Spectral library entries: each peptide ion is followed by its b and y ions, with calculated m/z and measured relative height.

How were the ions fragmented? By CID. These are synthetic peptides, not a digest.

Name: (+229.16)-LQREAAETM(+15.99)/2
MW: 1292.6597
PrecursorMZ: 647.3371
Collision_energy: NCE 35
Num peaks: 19
267.101 100 y2
343.254 80 b1
378.732 120 b4^2
396.144 10 y3
414.250 50 b5^2
449.769 90 b6^2
467.181 20 y4
471.313 490 b2
514.290 999 b7^2
538.218 30 y5
564.814 899 b8^2
627.414 50 b3
756.457 70 b4
823.361 30 y7
827.494 50 b5
898.531 90 b6
951.420 60 y8
1027.573 190 b7
1128.621 70 b8

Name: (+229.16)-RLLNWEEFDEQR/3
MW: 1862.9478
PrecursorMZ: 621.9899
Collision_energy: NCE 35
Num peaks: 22
303.178 390 y2
363.745 50 b4^2
386.271 10 b1
432.220 340 y3
456.784 50 b5^2
499.355 10 b2
521.306 290 b6^2
547.247 50 y4
585.827 390 b7^2
612.439 30 b3
659.361 110 b8^2
694.315 130 y5
716.875 889 b9^2
726.482 50 b4
781.396 999 b10^2
823.358 170 y6
845.425 150 b11^2
912.562 10 b5
952.401 50 y7
1041.604 20 b6
1138.480 20 y8
1170.647 10 b7

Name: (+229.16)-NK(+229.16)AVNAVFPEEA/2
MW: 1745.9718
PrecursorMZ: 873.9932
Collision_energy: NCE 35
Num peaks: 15
445.193 210 y4
528.832 300 b6^2
578.366 639 b7^2
592.261 170 y5
651.900 999 b8^2
700.427 30 b9^2
701.471 30 b2
702.390 10 y11^2
764.948 240 b10^2
772.508 50 b3
829.469 400 b11^2
985.620 40 b5
1056.657 70 b6
1155.725 330 b7
1302.793 470 b8

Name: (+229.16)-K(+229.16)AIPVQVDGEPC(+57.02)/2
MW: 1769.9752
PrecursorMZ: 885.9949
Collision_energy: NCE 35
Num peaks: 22
276.101 180 y2
548.368 180 b6^2
577.192 50 y5
587.428 80 b1
597.902 140 b7^2
655.416 899 b8^2
658.465 130 b2
676.261 50 y6
683.927 100 b9^2
748.448 999 b10^2
771.549 539 b3
796.974 140 b11^2
804.319 30 y7
868.602 20 b4
967.670 130 b5
1000.440 160 y9
1095.729 150 b6
1113.525 10 y10
1194.797 220 b7
1309.824 70 b8
1366.846 30 b9
1495.888 320 b10

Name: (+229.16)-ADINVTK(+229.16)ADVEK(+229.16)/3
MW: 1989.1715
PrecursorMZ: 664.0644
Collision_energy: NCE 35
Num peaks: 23
301.207 40 b1
376.276 110 y1
416.234 260 b2
505.318 70 y2
529.318 50 b3
574.358 60 y6^2
600.871 170 b7^2
604.387 460 y3
624.882 100 y7^2
636.390 90 b8^2
643.361 80 b4
674.416 10 y8^2
693.903 999 b9^2
719.414 90 y4
731.438 90 y9^2
742.430 60 b5
743.438 110 b10^2
787.980 480 y10^2
790.451 110 y5
807.959 160 b11^2
843.477 30 b6
845.493 80 y11^2
1248.756 10 y7

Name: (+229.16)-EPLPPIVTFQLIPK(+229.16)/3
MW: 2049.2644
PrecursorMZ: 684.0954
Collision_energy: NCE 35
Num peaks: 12
376.276 20 y1
473.328 999 y2
569.350 60 b3
586.413 160 y3
587.873 40 y8^2
666.402 30 b4
699.497 40 y4
827.555 20 y5
876.539 20 b6
975.608 40 b7
1076.655 10 b8
1223.724 10 b9

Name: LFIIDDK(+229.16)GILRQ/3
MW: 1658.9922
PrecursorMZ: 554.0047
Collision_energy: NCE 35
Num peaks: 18
261.160 150 b2
303.178 10 y2
374.244 80 b3
416.262 120 y3
472.316 60 y6^2
487.328 50 b4
529.346 130 y4
537.823 160 b7^2
566.334 40 b8^2
586.367 110 y5
587.343 350 y8^2
602.355 20 b5
622.876 150 b9^2
643.885 549 y9^2
679.418 30 b10^2
700.427 999 y10^2
757.469 100 b11^2
773.961 60 y11^2